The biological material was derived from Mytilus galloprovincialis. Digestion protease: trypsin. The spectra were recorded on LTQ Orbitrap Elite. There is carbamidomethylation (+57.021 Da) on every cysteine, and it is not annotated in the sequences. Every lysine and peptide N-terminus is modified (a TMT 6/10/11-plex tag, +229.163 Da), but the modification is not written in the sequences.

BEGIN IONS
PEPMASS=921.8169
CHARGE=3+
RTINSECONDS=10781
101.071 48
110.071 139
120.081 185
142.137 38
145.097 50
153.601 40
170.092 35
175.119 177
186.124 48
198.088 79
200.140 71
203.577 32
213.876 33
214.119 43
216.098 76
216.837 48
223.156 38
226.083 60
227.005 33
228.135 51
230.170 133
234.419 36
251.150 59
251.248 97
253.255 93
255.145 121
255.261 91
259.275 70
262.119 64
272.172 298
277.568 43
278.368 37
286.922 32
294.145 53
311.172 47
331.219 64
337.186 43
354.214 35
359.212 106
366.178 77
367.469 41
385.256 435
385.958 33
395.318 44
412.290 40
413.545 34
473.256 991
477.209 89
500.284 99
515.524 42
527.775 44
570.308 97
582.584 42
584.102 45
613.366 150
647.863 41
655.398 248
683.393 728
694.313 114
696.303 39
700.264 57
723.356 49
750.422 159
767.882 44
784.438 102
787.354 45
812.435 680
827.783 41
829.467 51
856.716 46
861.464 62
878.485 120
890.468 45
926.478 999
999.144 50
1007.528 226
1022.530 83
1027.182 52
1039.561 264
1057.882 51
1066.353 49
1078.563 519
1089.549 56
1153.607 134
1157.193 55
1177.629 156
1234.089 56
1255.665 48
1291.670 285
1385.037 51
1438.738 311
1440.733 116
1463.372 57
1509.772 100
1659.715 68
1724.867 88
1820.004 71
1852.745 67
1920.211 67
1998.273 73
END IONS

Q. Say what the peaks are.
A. {"175.119": "y1+", "272.172": "y2+", "385.256": "y3+", "500.284": "y4+", "613.366": "y5+", "750.422": "y6+", "878.485": "y7+", "1007.528": "y8+", "1078.563": "y9+", "1177.629": "y10+", "1291.670": "y11+", "1438.738": "y12+", "1509.772": "y13+", "1724.867": "y15+", "359.212": "b1+", "473.256": "b2+", "570.308": "b3+", "683.393": "b4+", "812.435": "b5+", "926.478": "b6+", "1039.561": "b7+", "1153.607": "b8+", "255.145": "y2-NH3+", "861.464": "y7-NH3+", "1022.530": "b7-NH3+", "331.219": "a1+", "655.398": "a4+", "784.438": "a5+", "186.124": "int NV-CO", "198.088": "int NT-H2O", "200.140": "int NL-CO", "214.119": "int NV", "216.098": "int NT", "223.156": "int HL-CO", "228.135": "int NL", "251.150": "int HL", "262.119": "int FN", "366.178": "int HLD", "101.071": "imm. Q", "110.071": "imm. H", "120.081": "imm. F", "230.170": "whole tag"}

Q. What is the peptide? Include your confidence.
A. ENPLENLNTAFNVAEQHLDIPR
Estimated probability: 0.99
Could also be: none found

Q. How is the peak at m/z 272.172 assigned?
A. Ion y2+ is the peak at m/z 272.172: the last 2 residues (PR), charge 1+.

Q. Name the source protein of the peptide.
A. Actinin alpha (MGAL_10B074205, A0A8B6H3U1), residues 9 to 30.